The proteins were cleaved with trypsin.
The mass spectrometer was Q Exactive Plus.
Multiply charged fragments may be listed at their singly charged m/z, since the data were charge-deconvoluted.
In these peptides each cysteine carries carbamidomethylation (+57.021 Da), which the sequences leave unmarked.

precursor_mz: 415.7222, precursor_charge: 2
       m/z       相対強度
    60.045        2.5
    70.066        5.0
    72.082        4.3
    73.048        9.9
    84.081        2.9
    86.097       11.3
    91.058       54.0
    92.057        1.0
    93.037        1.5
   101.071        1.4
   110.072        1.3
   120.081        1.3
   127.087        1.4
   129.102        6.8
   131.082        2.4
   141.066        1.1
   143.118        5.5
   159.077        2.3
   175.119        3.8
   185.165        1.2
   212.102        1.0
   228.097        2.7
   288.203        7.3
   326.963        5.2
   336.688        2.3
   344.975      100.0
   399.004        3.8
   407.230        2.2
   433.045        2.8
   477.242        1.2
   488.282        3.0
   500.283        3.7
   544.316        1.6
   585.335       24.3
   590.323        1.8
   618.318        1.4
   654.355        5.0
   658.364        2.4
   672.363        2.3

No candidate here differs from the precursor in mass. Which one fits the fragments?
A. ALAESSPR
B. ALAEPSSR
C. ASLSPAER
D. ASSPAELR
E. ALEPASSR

Best fit: D

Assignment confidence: very strong
Peak annotations: 175.119 is y1, 288.203 is y2, 488.282 is y4, 585.335 is y5, 672.363 is y6, 336.688 is y6²⁺, 159.077 is b2, 654.355 is y6-H2O, 141.066 is b2-H2O, 228.097 is b3-H2O, 131.082 is a2, 60.045 is Imm-S, 70.066 is Imm-P, 86.097 is Imm-L/I